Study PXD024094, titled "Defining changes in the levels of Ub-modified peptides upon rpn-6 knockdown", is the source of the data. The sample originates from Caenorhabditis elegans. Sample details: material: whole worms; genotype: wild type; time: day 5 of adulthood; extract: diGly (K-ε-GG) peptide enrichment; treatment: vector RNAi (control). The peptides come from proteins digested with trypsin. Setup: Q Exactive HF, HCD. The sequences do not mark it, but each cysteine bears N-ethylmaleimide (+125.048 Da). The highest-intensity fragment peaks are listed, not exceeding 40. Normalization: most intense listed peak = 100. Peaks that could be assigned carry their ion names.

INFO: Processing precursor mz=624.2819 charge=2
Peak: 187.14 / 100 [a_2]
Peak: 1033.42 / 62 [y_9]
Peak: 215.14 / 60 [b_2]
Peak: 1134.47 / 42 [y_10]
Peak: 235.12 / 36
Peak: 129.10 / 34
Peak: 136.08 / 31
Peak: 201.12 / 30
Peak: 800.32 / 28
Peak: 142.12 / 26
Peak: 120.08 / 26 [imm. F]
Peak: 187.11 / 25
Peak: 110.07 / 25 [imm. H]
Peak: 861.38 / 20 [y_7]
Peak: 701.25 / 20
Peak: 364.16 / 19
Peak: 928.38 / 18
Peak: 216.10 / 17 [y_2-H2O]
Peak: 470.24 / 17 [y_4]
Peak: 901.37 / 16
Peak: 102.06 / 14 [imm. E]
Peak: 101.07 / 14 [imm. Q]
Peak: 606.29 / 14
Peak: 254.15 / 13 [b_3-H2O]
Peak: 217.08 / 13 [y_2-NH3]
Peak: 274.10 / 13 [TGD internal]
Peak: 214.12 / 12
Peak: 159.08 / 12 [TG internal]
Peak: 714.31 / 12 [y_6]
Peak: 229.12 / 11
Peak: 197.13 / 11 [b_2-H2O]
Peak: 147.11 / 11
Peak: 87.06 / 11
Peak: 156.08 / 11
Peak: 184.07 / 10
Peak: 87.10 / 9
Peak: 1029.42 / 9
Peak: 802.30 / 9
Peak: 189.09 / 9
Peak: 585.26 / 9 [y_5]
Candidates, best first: {"ITGDFEDHVQS": 0.99}
Chemical formula: C53H78N14O21 | Bonds covered: 6 of 10 | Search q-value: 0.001 | Observed mass: 1246.549 Da | Peptide ends: one end was not made by the enzyme